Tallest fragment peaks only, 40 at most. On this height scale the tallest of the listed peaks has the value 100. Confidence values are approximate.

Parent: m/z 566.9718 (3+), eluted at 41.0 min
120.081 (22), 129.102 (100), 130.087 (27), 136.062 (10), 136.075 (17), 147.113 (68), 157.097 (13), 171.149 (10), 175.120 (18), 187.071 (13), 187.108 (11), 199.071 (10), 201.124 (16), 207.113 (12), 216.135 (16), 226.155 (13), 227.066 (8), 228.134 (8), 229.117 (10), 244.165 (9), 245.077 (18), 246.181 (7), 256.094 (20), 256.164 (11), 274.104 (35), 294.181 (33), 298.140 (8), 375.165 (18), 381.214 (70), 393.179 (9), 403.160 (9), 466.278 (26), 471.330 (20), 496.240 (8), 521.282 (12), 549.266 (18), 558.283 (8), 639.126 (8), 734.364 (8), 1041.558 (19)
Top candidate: EDVVSKPTDDAAPKVK - high
Modified residues: none
Formula: C73H123N19O27
Matched intensity: 36%
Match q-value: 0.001
Protein: Large ribosomal subunit protein uL22 (rpl-17, Q9BL19)
Position in protein: 156-171
Species: Caenorhabditis elegans
Measured neutral mass: 1697.894 Da
Stretches of unproven order: E1-D2, V3-K6, P7-A12, P13-K14
Fragment annotation:
- y1, 147.113
- y2, 246.181
- y4, 471.330
- y10, 1041.558
- y10++, 521.282
- b2, 245.077
- y1-H2O, 129.102
- y1-NH3, 130.087
- b2-H2O, 227.066

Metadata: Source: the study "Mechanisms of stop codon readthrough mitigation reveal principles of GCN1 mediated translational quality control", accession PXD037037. The study's record names Caenorhabditis elegans and Homo sapiens. Proteins were proteolysed with trypsin. Mass spectrometer: Q Exactive HF. Fragmentation method: HCD.